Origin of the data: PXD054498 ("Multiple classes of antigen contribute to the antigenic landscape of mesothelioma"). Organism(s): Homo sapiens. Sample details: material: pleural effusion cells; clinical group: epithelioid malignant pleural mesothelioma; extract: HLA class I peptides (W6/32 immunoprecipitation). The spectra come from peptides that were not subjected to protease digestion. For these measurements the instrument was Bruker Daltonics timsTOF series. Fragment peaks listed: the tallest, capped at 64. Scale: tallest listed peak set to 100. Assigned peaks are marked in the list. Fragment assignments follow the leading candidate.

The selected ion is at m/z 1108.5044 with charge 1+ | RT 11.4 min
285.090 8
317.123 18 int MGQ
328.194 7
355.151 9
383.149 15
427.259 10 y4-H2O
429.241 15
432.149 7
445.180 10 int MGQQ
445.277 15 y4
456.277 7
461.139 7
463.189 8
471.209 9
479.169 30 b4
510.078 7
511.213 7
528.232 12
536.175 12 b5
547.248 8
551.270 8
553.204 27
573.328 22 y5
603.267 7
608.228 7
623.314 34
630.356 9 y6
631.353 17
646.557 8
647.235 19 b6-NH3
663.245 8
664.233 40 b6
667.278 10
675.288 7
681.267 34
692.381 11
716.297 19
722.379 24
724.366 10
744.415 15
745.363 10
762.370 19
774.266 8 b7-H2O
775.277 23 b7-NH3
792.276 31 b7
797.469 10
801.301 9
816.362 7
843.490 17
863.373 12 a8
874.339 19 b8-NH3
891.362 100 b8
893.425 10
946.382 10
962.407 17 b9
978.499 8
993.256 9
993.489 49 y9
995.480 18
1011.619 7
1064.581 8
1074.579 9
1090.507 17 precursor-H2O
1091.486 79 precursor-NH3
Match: DTMMGQQVAK (99%)
Modifications: none
Elemental formula: C44H77N13O16S2
Theoretical neutral mass: 1107.5053 Da
Precursor mass error: -7.3 ppm
Cleavages seen: 7 of 9
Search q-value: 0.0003
Protein match: Prostaglandin reductase 1 (PTGR1, Q14914)
Location: 61-70
Species: Homo sapiens
Neutral mass: 1107.497 Da
Order taken from the database: T2-M4